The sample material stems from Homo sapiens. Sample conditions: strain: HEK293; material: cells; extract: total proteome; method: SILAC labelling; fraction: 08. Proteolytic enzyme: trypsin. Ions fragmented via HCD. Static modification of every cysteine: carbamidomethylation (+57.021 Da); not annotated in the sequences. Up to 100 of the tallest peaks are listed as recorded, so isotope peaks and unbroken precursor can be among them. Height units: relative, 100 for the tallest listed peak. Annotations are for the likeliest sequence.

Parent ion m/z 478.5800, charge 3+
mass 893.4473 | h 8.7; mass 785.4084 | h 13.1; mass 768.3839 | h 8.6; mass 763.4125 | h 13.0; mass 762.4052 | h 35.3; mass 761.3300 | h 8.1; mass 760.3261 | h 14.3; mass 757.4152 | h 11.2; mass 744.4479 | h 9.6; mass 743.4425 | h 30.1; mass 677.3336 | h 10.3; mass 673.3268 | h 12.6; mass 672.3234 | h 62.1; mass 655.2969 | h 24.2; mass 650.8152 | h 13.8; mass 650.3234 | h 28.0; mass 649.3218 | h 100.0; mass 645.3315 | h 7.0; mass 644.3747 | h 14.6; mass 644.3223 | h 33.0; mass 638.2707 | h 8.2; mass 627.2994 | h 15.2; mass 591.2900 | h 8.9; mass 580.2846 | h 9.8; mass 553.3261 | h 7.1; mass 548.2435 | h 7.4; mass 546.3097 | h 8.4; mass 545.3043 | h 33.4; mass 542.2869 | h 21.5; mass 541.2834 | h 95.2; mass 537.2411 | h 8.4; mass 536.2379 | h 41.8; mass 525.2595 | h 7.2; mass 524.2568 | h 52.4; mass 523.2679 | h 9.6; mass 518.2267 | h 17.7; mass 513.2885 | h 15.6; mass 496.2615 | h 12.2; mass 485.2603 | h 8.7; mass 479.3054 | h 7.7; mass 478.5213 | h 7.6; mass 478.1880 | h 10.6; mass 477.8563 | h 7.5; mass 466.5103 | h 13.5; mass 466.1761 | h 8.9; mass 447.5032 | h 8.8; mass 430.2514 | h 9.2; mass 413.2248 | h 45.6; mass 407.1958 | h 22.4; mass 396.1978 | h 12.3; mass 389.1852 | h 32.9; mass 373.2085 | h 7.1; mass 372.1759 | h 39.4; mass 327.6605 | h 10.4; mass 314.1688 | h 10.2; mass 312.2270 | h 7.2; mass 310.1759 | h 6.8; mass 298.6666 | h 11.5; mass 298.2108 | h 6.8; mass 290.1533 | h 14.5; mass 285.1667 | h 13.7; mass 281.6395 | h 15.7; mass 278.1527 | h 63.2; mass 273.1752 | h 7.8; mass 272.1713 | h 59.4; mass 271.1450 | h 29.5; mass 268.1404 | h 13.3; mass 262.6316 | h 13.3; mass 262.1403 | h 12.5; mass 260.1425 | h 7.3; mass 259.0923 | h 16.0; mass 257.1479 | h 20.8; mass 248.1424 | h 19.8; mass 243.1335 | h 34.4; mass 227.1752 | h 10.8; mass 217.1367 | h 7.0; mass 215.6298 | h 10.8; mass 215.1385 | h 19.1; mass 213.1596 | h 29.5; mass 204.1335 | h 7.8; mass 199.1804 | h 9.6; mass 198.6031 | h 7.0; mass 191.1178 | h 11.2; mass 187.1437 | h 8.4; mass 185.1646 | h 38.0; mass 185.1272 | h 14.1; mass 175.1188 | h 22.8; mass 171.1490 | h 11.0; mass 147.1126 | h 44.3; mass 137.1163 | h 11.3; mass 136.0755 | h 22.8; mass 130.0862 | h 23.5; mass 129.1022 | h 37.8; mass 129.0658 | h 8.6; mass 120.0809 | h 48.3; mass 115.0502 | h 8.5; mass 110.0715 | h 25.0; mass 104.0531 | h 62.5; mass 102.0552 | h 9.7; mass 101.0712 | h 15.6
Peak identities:
m/z 147.1126: y1
m/z 278.1527: y2
m/z 407.1958: y3
m/z 536.2379: y4
m/z 649.3218: y5
m/z 762.4052: y6
m/z 893.4473: y7
m/z 285.1667: b2
m/z 413.2248: b3
m/z 541.2834: b4
m/z 271.1450: b4 2+
m/z 672.3234: b5
m/z 785.4084: b6
m/z 129.1022: y1-H2O
m/z 130.0862: y1-NH3
m/z 260.1425: y2-H2O
m/z 389.1852: y3-H2O
m/z 518.2267: y4-H2O
m/z 268.1404: b2-NH3
m/z 396.1978: b3-NH3
m/z 198.6031: b3-NH3 2+
m/z 523.2679: b4-H2O
m/z 524.2568: b4-NH3
m/z 262.1403: b4-H2O 2+
m/z 262.6316: b4-NH3 2+
m/z 655.2969: b5-NH3
m/z 327.6605: b5-H2O 2+
m/z 768.3839: b6-NH3
m/z 101.0712: a1
m/z 513.2885: a4
m/z 757.4152: a6
m/z 199.1804: int. IL-CO
m/z 215.1385: int. LE-CO
m/z 227.1752: int. IL
m/z 243.1335: int. LE
m/z 259.0923: int. EE
m/z 372.1759: int. LEE
m/z 485.2603: int. ILEE
m/z 102.0552: immonium E
m/z 104.0531: immonium M
m/z 525.2595: b4-NH3 iso1
m/z 537.2411: y4 iso1
m/z 542.2869: b4 iso1
m/z 650.3234: y5 iso1
m/z 673.3268: b5 iso1
m/z 763.4125: y6 iso1
Sequence: QRQQMILEEMK
Assignment confidence: secure, 99%
Elemental formula: C59H104N18O19S2 | Monoisotopic mass: 1432.7167 Da